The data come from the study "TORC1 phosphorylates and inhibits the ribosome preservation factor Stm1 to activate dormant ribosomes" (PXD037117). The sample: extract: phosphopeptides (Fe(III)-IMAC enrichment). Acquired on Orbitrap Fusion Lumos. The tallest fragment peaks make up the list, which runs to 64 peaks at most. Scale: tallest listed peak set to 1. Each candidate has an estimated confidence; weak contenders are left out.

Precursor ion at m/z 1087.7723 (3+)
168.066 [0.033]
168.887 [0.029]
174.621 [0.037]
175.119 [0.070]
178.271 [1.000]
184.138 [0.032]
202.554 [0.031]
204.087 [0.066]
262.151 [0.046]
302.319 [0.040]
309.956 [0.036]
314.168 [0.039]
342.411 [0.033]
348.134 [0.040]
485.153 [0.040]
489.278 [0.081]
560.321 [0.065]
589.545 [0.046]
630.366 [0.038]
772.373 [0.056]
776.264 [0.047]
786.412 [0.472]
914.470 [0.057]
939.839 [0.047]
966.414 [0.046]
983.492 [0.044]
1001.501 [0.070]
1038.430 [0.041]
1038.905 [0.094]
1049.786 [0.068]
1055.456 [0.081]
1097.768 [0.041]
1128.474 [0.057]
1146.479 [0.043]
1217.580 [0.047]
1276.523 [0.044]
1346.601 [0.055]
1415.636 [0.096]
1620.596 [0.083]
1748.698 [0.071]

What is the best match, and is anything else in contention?
1. GSEEDEEEKLEDDDKS[+79.9663]EESSQPEAGAVSR (very likely, 95%)

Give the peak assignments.
y1 175.119, y2 262.151, y5 489.278, y6 560.321, y15-H3PO4^2 772.373, b7 776.264, y8 786.412, y9 914.470, y10-H2O 983.492, y10 1001.501, b10-H2O 1128.474, b10 1146.479, y12 1217.580, y14-H3PO4 1415.636, b14 1620.596, b15 1748.698

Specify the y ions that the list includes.
y1, y2, y5, y6, y8, y9, y10 and y12.

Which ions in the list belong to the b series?
b7, b10, b14 and b15.

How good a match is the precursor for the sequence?
A theoretical m/z of 1087.7740 puts the error at -1.6 ppm.

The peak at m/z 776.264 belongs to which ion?
You are looking at b7 at m/z 776.264, which corresponds to the first 7 residues (GSEEDEE), charge 1+.